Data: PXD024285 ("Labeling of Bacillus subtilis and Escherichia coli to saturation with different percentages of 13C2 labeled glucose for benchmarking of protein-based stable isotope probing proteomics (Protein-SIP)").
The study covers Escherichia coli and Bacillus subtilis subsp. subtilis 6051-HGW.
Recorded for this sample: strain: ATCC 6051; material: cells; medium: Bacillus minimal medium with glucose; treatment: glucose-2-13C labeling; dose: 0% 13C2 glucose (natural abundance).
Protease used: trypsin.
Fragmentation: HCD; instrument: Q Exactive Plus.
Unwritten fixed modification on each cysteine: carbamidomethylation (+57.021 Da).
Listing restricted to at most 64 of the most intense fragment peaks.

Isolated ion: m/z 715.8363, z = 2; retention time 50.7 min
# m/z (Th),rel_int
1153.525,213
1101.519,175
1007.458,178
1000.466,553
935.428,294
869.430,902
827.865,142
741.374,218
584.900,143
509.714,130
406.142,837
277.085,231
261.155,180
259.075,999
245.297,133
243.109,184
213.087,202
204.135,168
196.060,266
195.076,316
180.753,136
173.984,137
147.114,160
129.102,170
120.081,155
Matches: {"AGNSTMGASSYSIGK": 0.90}
PTMs: none
Molecular formula: C58H95N17O23S
Calculated mass: 1429.6507 Da
Backbone bonds with an ion: 7 of 14
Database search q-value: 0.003
From protein: Flagellar hook-associated protein 2 (fliD, P39738)
Residues: 434-448
Neutral mass: 1429.658 Da
Order not shown by the fragments: A1-N3, G7-A8, S9-I13
Peak annotations: y1 147.114 | y2 204.135 | y7 741.374 | y9 869.430 | y10 1000.466 | y11 1101.519 | b3 243.109 | y1-H2O 129.102